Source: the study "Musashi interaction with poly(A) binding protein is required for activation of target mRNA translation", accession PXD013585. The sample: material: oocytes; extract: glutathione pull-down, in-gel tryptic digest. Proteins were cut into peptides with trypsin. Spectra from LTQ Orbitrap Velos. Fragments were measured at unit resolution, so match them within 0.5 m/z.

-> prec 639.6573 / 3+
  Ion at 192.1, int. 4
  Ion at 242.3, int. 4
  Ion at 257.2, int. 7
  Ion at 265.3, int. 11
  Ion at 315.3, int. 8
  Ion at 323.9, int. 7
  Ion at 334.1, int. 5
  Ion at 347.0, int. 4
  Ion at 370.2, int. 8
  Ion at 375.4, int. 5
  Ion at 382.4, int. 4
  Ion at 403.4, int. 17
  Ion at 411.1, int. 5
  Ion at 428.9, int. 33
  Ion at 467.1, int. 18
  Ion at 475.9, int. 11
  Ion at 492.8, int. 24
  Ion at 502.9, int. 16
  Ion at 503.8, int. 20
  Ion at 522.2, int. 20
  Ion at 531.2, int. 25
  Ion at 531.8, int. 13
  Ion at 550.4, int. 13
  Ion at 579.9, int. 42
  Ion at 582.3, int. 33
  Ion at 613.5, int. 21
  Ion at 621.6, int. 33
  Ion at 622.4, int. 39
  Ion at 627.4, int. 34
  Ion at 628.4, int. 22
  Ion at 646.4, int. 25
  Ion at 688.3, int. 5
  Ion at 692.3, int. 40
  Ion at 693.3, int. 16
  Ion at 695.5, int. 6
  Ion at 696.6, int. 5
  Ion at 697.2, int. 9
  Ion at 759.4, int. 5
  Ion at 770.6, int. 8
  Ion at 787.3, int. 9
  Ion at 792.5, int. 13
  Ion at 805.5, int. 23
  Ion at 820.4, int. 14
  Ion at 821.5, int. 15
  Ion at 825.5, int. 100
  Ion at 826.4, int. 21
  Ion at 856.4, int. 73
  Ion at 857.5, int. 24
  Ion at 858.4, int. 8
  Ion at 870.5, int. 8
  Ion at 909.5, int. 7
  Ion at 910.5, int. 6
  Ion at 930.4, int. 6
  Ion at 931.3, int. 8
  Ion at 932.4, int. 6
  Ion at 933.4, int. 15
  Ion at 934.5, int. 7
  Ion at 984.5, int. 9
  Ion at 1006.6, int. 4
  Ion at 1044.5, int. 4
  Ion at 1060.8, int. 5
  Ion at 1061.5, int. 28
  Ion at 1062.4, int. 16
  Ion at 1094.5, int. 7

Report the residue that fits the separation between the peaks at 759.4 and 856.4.
That is a gap of 97.0, so it matches proline (P) (residue mass 97.1).

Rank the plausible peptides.
1. WFGSDVLQQPLPSM[+15.9949]PAK, near certain

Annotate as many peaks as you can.
| m/z | ion |
|---|---|
| 315.3 | y3+ +PAK |
| 646.4 | y6+ +PSM[+15.9949] |
| 323.9 | y6++ |
| 759.4 | y7+ +L |
| 856.4 | y8+ +P |
| 428.9 | y8++ |
| 984.5 | y9+ +Q |
| 492.8 | y9++ |
| 613.5 | y11++ +LQ |
| 792.5 | y15++ |
| 334.1 | b2+ +WF |
| 692.3 | b6+ |
| 805.5 | b7+ +L |
| 403.4 | b7++ |
| 933.4 | b8+ +Q |
| 467.1 | b8++ |
| 1061.5 | b9+ +Q |
| 579.9 | b10++ +P |
| 787.3 | b7-H2O+ |
| 1044.5 | b9-NH3+ |
| 627.4 | b11-H2O++ |
| 531.2 | b9++ or y5-H2O+ |
| 693.3 | b6+ isotope |
| 857.5 | y8+ isotope |
| 934.5 | b8+ isotope |
| 1062.4 | b9+ isotope |

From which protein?
Eukaryotic translation initiation factor 4E nuclear import factor 1 S homeolog isoform X1 (eif4enif1.S, A0A8J1LRY4), residues 956 to 972 (not unique: other genes encoding it, 2).